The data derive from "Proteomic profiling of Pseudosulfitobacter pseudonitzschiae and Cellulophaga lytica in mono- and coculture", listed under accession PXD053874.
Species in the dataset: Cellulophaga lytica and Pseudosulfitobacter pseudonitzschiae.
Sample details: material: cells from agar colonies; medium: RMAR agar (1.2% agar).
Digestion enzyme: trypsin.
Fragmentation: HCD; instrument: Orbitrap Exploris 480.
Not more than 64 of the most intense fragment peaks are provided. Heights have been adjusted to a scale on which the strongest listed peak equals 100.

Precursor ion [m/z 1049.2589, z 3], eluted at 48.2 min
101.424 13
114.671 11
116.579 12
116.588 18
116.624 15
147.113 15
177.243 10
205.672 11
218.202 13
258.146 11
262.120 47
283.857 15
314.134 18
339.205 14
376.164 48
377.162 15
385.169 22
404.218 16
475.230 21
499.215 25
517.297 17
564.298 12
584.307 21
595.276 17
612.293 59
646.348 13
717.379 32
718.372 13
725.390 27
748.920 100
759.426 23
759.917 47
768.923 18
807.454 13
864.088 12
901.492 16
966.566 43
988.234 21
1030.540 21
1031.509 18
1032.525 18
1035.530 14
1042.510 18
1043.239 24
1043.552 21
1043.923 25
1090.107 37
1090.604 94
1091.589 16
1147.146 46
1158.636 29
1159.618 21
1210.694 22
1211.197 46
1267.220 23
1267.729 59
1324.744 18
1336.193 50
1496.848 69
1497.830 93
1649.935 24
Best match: SPEANIIKLPN[Deamidated]ISASIPQLKEAIAELQEK (weak, 50%) or SPEANIIKLPNISASIPQLKEAIAELQEK selected as M+1 (very weak, 35%)
Protein match: Isocitrate dehydrogenase [NADP] (Celly_0015, F0RFA8) | Position in protein: 73-101 | Precursor neutral mass: 3144.755 Da
Peaks accounted for (top candidate): y13^2 at 748.920 | y20^2 at 1090.604 | y13 at 1496.848 | b6 at 612.293 | y23^2 at 1267.729 | b15-18^2 at 759.917 | y21^2 at 1147.146 | y22^2 at 1211.197 | b9 at 966.566 | y6 at 717.379 | y10 at 1158.636 | b7 at 725.390 | b5 at 499.215 | b16 at 1649.935 | p-18^3 at 1043.239 | b4 at 385.169 | y9 at 1030.540 | a6 at 584.307 | b15^2 at 768.923 | b3 at 314.134 | b6-17 at 595.276 | y4 at 517.297 | y8 at 901.492 | y3 at 404.218 | y1 at 147.113 | internal-IPQ at 339.205 | y5 at 646.348 | y2-18 at 258.146